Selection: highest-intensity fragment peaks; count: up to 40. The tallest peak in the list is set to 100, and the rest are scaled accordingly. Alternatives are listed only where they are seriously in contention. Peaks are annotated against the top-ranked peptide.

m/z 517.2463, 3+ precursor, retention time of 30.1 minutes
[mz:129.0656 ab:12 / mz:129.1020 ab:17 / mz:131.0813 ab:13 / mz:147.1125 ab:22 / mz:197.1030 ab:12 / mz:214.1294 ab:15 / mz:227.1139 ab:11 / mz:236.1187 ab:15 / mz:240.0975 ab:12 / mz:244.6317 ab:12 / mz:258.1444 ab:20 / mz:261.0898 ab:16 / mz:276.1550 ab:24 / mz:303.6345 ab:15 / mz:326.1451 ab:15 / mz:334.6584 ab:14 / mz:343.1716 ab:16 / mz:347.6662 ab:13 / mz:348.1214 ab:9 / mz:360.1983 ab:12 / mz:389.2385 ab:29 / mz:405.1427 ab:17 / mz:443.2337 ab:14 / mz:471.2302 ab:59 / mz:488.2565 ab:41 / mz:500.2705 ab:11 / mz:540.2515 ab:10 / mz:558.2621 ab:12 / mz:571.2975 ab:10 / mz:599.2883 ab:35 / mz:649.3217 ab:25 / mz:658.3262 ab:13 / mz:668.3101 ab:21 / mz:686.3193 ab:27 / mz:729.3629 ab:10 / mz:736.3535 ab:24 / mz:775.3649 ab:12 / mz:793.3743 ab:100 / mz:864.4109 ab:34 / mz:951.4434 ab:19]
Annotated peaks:
147.1125,y1
276.1550,y2
389.2385,y3
649.3217,y5
736.3535,y6
793.3743,y7
864.4109,y8
951.4434,y9
540.2515,y10++
214.1294,b2
343.1716,b3
471.2302,b4
236.1187,b4++
599.2883,b5
686.3193,b6
129.1020,y1-H2O
258.1444,y2-H2O
500.2705,y4-H2O
775.3649,y7-H2O
197.1030,b2-NH3
326.1451,b3-NH3
227.1139,b4-H2O++
668.3101,b6-H2O
334.6584,b6-H2O++
443.2337,a4
571.2975,a5
658.3262,a6
129.0656,internal AG
261.0898,internal ME
348.1214,internal SME
405.1427,internal GSME
Candidates, best first:
* GREQQSAGSMELEK (99%)
Chemical formula: C61H104N20O25S | Monoisotopic mass: 1548.7202 Da | Error: -2.0 ppm | Intensity explained: 83% | Bond coverage: 11 of 13 | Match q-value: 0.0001 | From protein: RNA helicase (AXG93_1467s1250, A0A176WLM4) | Position in protein: 2-15 | Organism: Marchantia polymorpha | Measured neutral mass: 1548.717 Da | Order not shown by the fragments: G1-R2, M10-E11

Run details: Source species: Marchantia polymorpha. The sample was digested using trypsin. Mass spectrometer: Orbitrap Exploris 480. Fragmentation method: HCD.